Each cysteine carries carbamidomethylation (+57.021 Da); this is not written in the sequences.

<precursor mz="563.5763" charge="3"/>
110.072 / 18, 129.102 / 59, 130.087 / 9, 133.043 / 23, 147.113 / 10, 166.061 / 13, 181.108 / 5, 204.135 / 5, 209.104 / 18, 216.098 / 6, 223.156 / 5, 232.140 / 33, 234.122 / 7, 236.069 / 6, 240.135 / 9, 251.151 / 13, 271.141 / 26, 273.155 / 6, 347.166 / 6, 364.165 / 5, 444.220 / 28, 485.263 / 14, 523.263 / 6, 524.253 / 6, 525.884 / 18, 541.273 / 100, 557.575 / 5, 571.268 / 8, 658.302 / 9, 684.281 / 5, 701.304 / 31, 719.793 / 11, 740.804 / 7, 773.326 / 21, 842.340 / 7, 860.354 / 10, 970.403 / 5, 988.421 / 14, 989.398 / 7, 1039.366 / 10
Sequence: KPCNASDSQCPPDGR (0.99)
Calculated mass: 1687.7043 Da; Precursor mass error: +1.7 ppm; Matched intensity: 57%; Cleavages seen: 9 of 14; Stretches of unproven order: K1-A5, G14-R15
Assignments: {"133.043": "immonium C(cam)", "216.098": "int(SQ)", "232.140": "y2+", "271.141": "y5++", "347.166": "y3+", "444.220": "y4+", "523.263": "y5-H2O+", "541.273": "y5+", "557.575": "precursor-H2O+++", "571.268": "b5+", "658.302": "b6+", "684.281": "y6-NH3+", "701.304": "y6+", "773.326": "b7+", "842.340": "b8-H2O+", "860.354": "b8+", "970.403": "b9-H2O+", "988.421": "b9+"}

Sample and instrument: Conditions of this sample: run type: standard. Fragmented using HCD. Material: synthetic peptides.